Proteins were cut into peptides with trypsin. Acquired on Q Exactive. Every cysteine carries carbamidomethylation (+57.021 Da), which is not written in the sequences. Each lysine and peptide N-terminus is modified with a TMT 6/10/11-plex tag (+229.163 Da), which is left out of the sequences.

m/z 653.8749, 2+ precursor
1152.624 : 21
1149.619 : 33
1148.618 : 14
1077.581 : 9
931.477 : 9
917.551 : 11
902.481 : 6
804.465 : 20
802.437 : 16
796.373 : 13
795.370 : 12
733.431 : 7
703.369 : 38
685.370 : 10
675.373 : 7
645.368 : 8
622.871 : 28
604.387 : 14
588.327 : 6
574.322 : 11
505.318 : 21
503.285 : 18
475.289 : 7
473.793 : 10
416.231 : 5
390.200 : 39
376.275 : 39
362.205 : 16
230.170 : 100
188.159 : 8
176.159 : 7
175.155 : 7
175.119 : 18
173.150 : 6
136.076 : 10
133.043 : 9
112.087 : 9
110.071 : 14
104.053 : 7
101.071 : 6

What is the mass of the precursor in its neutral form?
Computed: 1305.735 Da. Method: (m/z − 1.00728) × 2.

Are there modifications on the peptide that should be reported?
Nope.

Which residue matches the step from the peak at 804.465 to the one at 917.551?
Difference 113.086, in line with leucine or isoleucine (L/I) (residue mass 113.084).

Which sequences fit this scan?
1. CIAEVEK | 99%

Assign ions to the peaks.
133.043  imm. C(cam)
230.170  tag ion
362.205  a1
376.275  y1
390.200  b1
475.289  a2
503.285  b2
505.318  y2
574.322  b3
604.387  y3
645.368  parent-NH3++
675.373  a4
703.369  b4
733.431  y4
802.437  b5
804.465  y5
917.551  y6
931.477  b6